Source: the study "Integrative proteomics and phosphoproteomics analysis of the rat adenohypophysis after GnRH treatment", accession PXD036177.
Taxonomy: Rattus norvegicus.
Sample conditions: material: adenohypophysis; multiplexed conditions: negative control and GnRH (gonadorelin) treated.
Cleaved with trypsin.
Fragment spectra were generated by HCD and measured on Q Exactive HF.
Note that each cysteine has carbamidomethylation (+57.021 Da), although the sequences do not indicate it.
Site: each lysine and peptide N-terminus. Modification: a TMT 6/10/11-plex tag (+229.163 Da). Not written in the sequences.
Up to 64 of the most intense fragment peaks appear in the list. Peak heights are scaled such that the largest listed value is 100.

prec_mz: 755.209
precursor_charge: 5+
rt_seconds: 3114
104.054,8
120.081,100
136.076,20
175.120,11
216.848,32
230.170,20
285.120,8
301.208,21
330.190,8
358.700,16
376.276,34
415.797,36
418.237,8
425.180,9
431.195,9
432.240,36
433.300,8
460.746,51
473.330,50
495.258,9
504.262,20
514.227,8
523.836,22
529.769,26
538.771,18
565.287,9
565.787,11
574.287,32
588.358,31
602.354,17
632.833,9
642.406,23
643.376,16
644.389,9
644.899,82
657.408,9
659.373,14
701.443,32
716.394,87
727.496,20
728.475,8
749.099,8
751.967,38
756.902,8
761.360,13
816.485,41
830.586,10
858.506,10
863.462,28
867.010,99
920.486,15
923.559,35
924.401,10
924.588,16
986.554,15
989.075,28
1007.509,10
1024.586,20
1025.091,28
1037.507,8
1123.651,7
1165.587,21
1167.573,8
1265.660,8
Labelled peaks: y1 = 376.276; y2 = 473.330; y3 = 830.586; y3^2+ = 415.797; y5^2+ = 523.836; y6^2+ = 588.358; y7^2+ = 644.899; y8^2+ = 701.443; y9^2+ = 751.967; y10^2+ = 816.485; y11^2+ = 867.010; y12^2+ = 923.559; y13^2+ = 989.075; y14^2+ = 1024.586; b1 = 301.208; b4 = 602.354; b5 = 659.373; b6 = 716.394; b7 = 863.462; b8 = 920.486; b9 = 1007.509; b11 = 1165.587; y11-NH3^2+ = 858.506; imm. M = 104.054; imm. F = 120.081; cleaved tag = 230.170; y14^2+ isotope = 1025.091
Assignment: APGFGGFGSSAVSGGSTAAMITETIIETDKPK (99%)
Modified residues: only the fixed ones
Formula: C158[13C]12H274N37[15N]3O53S
Monoisotopic mass: 3771.0009 Da
Cleavages seen: 21 of 31
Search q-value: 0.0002
Protein's organism: Rattus norvegicus
Neutral mass: 3771.009 Da
Stretches of unproven order: P2-F4, S10-A11, V12-A18, T28-D29